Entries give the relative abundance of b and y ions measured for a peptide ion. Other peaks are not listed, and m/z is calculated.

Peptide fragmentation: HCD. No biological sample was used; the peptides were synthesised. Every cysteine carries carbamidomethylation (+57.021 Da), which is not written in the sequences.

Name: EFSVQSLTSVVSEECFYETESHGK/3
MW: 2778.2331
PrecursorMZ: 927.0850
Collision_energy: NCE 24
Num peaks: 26
204.13 5 y2
277.12 20 b2
341.19 8 y3
364.15 17 b3
428.23 7 y4
658.32 14 y6
678.31 5 b6
693.79 5 y11++
787.36 13 y7
801.82 15 y13++
851.36 17 y14++
900.89 7 y15++
944.41 34 y16++
950.42 11 y8
994.93 64 y17++
1051.47 50 y18++
1094.99 100 y19++
1159.02 80 y20++
1208.55 31 y21++
1252.07 34 y22++
1257.52 19 y10
1386.56 12 y11
1515.61 7 y12
1602.64 23 y13
1701.71 13 y14
1887.81 6 y16

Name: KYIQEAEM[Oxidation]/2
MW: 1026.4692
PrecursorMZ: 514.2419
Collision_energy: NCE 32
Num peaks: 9
166.05 100 y1
292.17 5 b2
295.10 15 y2
366.13 5 y3
405.25 13 b3
533.31 5 b4
662.35 10 b5
733.39 13 b6
862.43 21 b7

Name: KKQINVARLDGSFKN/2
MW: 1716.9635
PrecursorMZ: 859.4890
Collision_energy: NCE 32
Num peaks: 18
133.06 14 y1
257.20 31 b2
261.16 40 y2
385.26 26 b3
552.28 31 y5
583.85 15 b10++
711.45 18 b6
729.41 16 b13++
731.39 25 y13++
793.46 100 b14++
795.44 24 y14++
1007.53 21 y9
1106.60 16 y10
1166.70 33 b10
1220.64 29 y11
1333.72 21 y12
1457.82 16 b13
1461.78 20 y13

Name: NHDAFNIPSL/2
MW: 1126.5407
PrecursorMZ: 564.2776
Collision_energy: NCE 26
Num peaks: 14
132.10 1 y1
219.13 5 y2
252.11 3 b2
316.19 100 y3
350.15 3 b6++
367.14 2 b3
406.69 3 b7++
429.27 3 y4
438.17 4 b4
455.21 1 b8++
585.24 6 b5
699.28 35 b6
812.37 94 b7
996.45 1 b9

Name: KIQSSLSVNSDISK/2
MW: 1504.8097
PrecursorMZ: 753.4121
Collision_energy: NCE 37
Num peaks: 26
147.11 33 y1
234.14 100 y2
242.19 17 b2
347.23 37 y3
370.24 17 b3
457.28 8 b4
462.26 21 y4
522.79 2 b10++
544.31 8 b5
549.29 33 y5
657.39 15 b6
663.33 56 y6
744.43 21 b7
762.40 23 y7
843.49 19 b8
849.43 56 y8
957.54 8 b9
962.52 19 y9
1044.57 2 b10
1049.55 23 y10
1136.58 42 y11
1159.60 38 b11
1264.64 19 y12
1272.68 2 b12
1359.71 2 b13
1377.72 12 y13

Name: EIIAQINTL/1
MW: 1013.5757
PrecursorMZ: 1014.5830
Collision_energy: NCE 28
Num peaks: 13
233.15 4 y2
243.13 37 b2
347.19 7 y3
356.22 44 b3
427.26 38 b4
460.28 7 y4
555.31 100 b5
588.34 12 y5
659.37 7 y6
668.40 45 b6
772.46 4 y7
782.44 7 b7
883.49 10 b8

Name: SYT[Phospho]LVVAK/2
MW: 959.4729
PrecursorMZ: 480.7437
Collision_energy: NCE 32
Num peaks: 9
147.11 100 y1
218.15 82 y2
251.10 67 b2
317.22 85 y3
416.29 75 y4
432.12 21 b3
437.23 9 y7++
529.37 71 y5
710.38 17 y6

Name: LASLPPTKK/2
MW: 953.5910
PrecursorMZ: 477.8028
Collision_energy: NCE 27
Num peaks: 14
147.11 4 y1
185.13 36 b2
272.16 24 b3
275.21 1 y2
285.68 10 y5++
342.23 1 y6++
385.24 3 b4
385.74 10 y7++
421.26 13 y8++
473.31 6 y4
570.36 100 y5
683.45 9 y6
770.48 62 y7
841.51 16 y8

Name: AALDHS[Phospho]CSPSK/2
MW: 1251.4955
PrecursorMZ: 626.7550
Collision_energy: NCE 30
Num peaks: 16
143.08 10 b2
147.11 10 y1
234.14 4 y2
256.17 5 b3
331.20 30 y3
371.19 4 b4
441.66 16 y7++
499.18 12 y8++
508.25 9 b5
555.72 18 y9++
578.26 100 y5
591.24 11 y10++
745.26 16 y6
882.32 13 y7
997.34 15 y8
1110.43 6 y9